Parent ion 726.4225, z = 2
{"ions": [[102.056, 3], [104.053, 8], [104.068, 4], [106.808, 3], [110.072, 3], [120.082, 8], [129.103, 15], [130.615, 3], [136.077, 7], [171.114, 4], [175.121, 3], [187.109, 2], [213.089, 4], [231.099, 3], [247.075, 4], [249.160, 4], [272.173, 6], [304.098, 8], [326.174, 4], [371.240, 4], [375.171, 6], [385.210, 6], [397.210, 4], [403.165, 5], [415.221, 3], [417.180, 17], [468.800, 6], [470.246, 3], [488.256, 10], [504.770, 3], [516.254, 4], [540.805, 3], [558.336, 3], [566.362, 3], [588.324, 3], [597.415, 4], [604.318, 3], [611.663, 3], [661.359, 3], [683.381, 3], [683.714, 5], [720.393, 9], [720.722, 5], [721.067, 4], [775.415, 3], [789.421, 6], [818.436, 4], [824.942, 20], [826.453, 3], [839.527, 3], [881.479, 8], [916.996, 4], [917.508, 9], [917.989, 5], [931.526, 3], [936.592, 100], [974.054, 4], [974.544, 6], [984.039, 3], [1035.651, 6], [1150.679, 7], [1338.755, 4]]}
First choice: LGMDVPLELIVPR, 0.99
Theoretical neutral mass: 1450.8218 Da
Explained intensity: 52%
Bond coverage: 10 of 12
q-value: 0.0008
Observed mass: 1450.830 Da
Termini: one end was not made by the enzyme
What each peak is: Imm-E at 102.056 | Imm-M at 104.053 | b2 at 171.114 | y1 at 175.121 | int. MD at 247.075 | y2 at 272.173 | int. GMD at 304.098 | y3 at 371.240 | int. GMDV at 403.165 | b4 at 417.180 | y8^2 at 468.800 | a5 at 488.256 | b5 at 516.254 | int. PLELI at 566.362 | y5 at 597.415 | y12-NH3^2 at 661.359 | y7 at 839.527 | y8 at 936.592 | y9 at 1035.651 | y10 at 1150.679 | y12 at 1338.755

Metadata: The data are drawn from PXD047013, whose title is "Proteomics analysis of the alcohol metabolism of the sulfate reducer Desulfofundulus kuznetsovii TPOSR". Sample source (organism): Desulfofundulus sp. TPOSR. Recorded for this sample: strain: TPOSR (DSM 110707); genome: GCF_011393055.1; material: cells; treatment: lactate (20 mM) as electron donor; time: mid-exponential phase. The digest was prepared with trypsin. Spectra from Orbitrap Exploris 480, fragmentation method HCD.